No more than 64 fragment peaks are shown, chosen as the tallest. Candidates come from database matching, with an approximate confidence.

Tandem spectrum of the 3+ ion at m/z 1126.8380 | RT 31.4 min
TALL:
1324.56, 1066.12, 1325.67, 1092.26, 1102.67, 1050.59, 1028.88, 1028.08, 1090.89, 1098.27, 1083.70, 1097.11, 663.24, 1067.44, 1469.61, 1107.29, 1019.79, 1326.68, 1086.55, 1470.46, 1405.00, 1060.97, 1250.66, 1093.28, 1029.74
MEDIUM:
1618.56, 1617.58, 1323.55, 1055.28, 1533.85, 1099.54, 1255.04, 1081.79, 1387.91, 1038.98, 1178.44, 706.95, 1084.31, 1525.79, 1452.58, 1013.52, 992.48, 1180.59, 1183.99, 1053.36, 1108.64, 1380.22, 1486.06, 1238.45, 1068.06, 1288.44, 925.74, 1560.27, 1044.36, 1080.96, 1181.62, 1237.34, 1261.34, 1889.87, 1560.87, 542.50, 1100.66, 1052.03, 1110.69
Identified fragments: none made
Sequences that fit: unknown
Observed mass: 3377.492 Da

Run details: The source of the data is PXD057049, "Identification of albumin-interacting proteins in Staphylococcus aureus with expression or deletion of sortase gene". The sample is from Staphylococcus aureus. Sample details: genotype: srtA deletion; treatment: albumin bait; extract: albumin pull-down. The proteins were cleaved with trypsin. MS instrument: LTQ Orbitrap Elite | fragmentation: CID. Expect fragment mass errors of up to 0.5 m/z.